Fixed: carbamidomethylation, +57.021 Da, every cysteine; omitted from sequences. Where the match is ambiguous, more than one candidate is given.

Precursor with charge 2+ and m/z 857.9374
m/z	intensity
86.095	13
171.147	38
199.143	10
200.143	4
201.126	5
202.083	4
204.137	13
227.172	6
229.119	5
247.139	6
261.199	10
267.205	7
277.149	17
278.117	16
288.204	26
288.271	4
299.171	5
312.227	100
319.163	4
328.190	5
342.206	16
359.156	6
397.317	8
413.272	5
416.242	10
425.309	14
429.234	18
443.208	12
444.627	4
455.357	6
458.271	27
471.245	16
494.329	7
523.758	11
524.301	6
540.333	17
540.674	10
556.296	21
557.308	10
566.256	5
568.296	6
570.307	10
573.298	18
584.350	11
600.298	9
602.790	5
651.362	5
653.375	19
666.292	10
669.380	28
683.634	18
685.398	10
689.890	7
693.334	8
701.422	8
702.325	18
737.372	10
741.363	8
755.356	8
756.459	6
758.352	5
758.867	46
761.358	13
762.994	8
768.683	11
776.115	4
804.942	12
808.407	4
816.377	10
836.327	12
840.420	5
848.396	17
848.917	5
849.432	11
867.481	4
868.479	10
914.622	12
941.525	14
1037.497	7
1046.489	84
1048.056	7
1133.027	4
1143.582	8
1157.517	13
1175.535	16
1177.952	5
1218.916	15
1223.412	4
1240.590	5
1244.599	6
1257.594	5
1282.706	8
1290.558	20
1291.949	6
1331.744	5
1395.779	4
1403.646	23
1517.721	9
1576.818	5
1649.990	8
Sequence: VVILDEPTSGMDPVSR
Probability: 99%
Other possibilities: -
Mods: none
Monoisotopic mass: 1713.8607 Da
Mass error: -0.3 ppm
Bond coverage: 10 of 15
Protein: ATP binding cassette subfamily A member 14 (ABCA14, F6UX18)
Protein's organism: Equus caballus
Observed mass: 1713.860 Da
Fragment matches:
312.227: b3
1046.489: y10
758.867: y14++
171.147: a2
669.380: b6
458.271: y4
1403.646: y13
1290.558: y12
573.298: y5
702.325: y13++
848.396: y8
540.333: b5
471.245: internal ILDE
1175.535: y11
425.309: b4
86.095: Imm-L/I
1157.517: y11-H2O
761.358: y7
849.432: precursor-NH3++
199.143: b2
397.317: a4
1257.594: b12
229.119: internal LD
651.362: b6-H2O
808.407: y15++
867.481: b8

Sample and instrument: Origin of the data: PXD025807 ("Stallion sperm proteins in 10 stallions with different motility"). The sample was obtained from Equus caballus. Conditions of this sample: material: spermatozoa; method: reversed-phase UHPLC, positive ESI, Q-TOF, auto MS/MS, label-free. Digestion protease: trypsin. The data were collected using CID fragmentation.